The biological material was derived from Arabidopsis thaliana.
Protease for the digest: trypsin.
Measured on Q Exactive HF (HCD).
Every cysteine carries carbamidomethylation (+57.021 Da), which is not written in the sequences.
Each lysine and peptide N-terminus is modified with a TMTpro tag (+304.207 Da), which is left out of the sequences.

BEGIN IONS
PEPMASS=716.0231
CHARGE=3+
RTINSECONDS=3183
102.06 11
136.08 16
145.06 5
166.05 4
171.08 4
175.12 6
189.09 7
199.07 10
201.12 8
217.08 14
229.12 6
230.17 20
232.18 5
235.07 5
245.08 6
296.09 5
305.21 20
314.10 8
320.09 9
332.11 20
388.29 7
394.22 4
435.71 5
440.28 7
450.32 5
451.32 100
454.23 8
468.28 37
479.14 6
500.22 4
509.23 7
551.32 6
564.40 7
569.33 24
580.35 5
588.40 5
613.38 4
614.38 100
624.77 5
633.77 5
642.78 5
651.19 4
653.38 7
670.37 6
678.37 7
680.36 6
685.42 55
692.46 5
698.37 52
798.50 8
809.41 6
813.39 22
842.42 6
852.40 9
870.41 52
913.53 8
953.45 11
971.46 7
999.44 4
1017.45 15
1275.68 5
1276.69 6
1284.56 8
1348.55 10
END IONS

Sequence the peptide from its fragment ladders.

Precursor at m/z 716.0231 and 3+, hence neutral mass 2145.047 Da.

y ladder as read from the C-terminus, with water plus a proton (19.018) as the base:
y1 451.32: +432.30 = K(+304.21)
y2 614.38: +163.06 = Y
y3 685.42: +71.04 = A
y4 798.50: +113.08 = L/I
y5 913.53: +115.03 = D
Delta mass, final y ion to intact peptide (MH+): 1232.52 = a gap that this step does not resolve

b series from the N-terminal end, starting value H+ (1.007):
b1 468.28: +467.27 = Y with the terminal +304.21
b2 569.33: +101.05 = T
b3 698.37: +129.04 = E
b4 813.39: +115.02 = perhaps D
b5 870.41: +57.02 = G
b6 1017.45: +147.04 = M(+15.99)
b? 1348.55: +331.10 = a gap that this step does not resolve

Between the cleavages of b 1017.45 and y 913.53, by the precursor mass: 216.08 = possibly D + T, or E + S

The steps fix YTE[115.02]GM[+15.9949][216.08]DLAYK, where a mass stands for residues that they leave open. L stands for leucine or isoleucine, which have the same mass.

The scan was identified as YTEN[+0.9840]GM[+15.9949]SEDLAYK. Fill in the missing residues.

N[+0.9840] weighs 115.027, for the gap of 115.02.
SE weighs 216.075, for the gap of 216.08.
Whole peptide: calculated 2145.043 Da, measured 2145.047.

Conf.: 0.99
Annotated peaks: 102.06 [Imm-E] | 136.08 [Imm-Y] | 189.09 [internal SE-CO] | 199.07 [internal SE-H2O] | 201.12 [internal DL-CO] | 217.08 [internal SE] | 229.12 [internal DL] | 235.07 [internal M[+15.9949]S] | 245.08 [internal EN[+0.9840]] | 305.21 [whole tag] | 314.10 [internal SED-H2O] | 320.09 [internal N[+0.9840]GM[+15.9949]] | 332.11 [internal SED] | 440.28 [a1] | 451.32 [y1] | 468.28 [b1] | 479.14 [internal M[+15.9949]SED] | 551.32 [b2-H2O] | 569.33 [b2] | 614.38 [y2] | 670.37 [a3] | 680.36 [b3-H2O] | 685.42 [y3] | 698.37 [b3] | 798.50 [y4] | 813.39 [b4] | 842.42 [a5] | 852.40 [b5-H2O] | 870.41 [b5] | 913.53 [y5] | 953.45 [b6-CH4SO] | 999.44 [b6-H2O] | 1017.45 [b6] | 1284.56 [b9-CH4SO] | 1348.55 [b9]